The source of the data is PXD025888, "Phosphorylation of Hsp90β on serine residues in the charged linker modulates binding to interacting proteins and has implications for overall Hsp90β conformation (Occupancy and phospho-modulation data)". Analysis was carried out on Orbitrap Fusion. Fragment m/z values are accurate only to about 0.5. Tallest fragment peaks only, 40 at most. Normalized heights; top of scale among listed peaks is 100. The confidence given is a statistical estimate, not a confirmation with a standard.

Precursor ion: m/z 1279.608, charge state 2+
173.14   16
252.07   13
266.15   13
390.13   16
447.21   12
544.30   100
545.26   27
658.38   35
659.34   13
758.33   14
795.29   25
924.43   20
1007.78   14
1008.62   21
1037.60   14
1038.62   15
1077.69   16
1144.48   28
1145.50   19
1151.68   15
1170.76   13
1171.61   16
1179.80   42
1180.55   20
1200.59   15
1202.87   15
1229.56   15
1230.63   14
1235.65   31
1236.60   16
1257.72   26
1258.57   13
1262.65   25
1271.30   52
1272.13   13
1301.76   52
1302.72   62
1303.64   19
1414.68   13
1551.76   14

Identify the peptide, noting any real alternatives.
TVGFGTNNSEHITYLEHNPYEK[Label:13C(6)15N(2)] (high)

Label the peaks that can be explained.
- 173.14: a2
- 266.15: y2-H2O
- 447.21: y3
- 544.30: y4
- 658.38: y5
- 795.29: y6
- 924.43: y7
- 1037.60: y8
- 1077.69: y18(2+)
- 1144.48: b11
- 1145.50: b11 isotope
- 1170.76: y20-H2O(2+)
- 1179.80: y20(2+)
- 1200.59: y9
- 1229.56: a12 or y21(2+)
- 1257.72: b12
- 1258.57: b12 isotope
- 1301.76: y10
- 1414.68: y11
- 1551.76: y12

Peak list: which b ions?
b11 and b12.

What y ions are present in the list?
y3, y4, y5, y6, y7, y8, y9, y10, y11, y12, y18 and y20.